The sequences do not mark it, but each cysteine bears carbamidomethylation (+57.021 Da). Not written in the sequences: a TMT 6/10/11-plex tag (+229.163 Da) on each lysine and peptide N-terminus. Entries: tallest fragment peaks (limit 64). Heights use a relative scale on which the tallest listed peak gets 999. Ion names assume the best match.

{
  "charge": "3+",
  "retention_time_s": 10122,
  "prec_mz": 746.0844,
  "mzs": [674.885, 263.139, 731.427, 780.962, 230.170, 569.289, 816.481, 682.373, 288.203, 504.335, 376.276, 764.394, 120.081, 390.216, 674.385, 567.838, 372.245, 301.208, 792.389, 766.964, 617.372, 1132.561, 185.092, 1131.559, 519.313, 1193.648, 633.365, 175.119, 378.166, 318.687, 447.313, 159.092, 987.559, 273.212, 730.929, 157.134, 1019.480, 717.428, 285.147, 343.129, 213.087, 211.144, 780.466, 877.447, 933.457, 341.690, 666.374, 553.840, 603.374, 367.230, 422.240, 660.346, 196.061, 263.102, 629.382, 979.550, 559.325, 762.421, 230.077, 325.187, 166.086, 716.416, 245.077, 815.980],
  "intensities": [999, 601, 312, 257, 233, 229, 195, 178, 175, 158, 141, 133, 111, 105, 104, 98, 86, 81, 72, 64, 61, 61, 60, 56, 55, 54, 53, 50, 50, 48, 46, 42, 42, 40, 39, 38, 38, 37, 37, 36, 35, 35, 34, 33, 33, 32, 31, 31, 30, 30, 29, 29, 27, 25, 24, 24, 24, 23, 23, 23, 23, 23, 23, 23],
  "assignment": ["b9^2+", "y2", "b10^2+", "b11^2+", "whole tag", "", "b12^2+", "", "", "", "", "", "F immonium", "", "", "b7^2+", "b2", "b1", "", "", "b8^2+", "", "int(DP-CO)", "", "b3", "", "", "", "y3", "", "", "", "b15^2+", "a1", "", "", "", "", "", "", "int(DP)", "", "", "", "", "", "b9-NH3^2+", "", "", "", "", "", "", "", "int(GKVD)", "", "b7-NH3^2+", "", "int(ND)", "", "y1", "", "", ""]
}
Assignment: AAFNSGKVDIVAINDPF (prob. 0.99)
Precursor mass error: +0.4 ppm
Cleavages seen: 12 of 16
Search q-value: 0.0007
Source protein: Glyceraldehyde-3-phosphate dehydrogenase (GAPDH, P04406)
Protein's organism: Homo sapiens
Observed mass: 2235.231 Da
Residues the ladder does not order: N4-K7, I13-N14

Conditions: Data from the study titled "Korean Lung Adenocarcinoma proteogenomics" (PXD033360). The sample under study is from Homo sapiens. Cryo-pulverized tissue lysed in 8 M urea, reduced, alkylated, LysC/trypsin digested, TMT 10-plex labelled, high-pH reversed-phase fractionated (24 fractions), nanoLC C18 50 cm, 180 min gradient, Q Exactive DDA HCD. The sample: material: lung tissue; clinical group: never-smoker lung adenocarcinoma without EGFR or ALK alteration; extract: tryptic peptides, high-pH reversed-phase fraction, global proteome; fraction: 7. Digest: trypsin. Which instrument and fragmentation? Q Exactive and HCD.